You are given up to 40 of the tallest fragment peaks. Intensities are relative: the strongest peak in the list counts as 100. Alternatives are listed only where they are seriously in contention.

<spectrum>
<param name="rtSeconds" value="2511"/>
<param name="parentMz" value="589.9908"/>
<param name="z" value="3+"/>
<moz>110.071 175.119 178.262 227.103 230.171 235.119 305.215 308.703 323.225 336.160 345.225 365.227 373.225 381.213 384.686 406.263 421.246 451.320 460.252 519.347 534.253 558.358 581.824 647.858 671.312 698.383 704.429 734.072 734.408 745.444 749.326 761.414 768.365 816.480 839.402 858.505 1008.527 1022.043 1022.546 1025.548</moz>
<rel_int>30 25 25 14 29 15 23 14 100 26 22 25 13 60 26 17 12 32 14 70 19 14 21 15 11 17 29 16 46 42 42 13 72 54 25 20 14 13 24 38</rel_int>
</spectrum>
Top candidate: (tmtpro)-TLPEALAPHETER (99%)
PTMs: a TMTpro tag on the N-terminus; Chemical formula: C71[13C]7H127N19[15N]2O25; Explained intensity: 39%; Cleavages seen: 9 of 12; Protein's organism: Mus musculus; Neutral mass: 1766.951 Da; Residues whose order the peaks leave open: P3-E4, E10-E12
What each peak is: 110.071 immonium H; 175.119 y1; 305.215 whole tag; 336.160 y5++; 384.686 y6++; 406.263 b1; 519.347 b2; 534.253 y4; 671.312 y5; 745.444 b4; 768.365 y6; 816.480 b5; 839.402 y7

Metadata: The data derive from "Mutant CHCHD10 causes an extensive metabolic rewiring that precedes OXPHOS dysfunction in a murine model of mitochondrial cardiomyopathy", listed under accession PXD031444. This sample is of Mus musculus origin. Experimental condition: material: heart. The digesting enzyme was trypsin. Fragmentation by HCD; spectra measured on Orbitrap Fusion Lumos.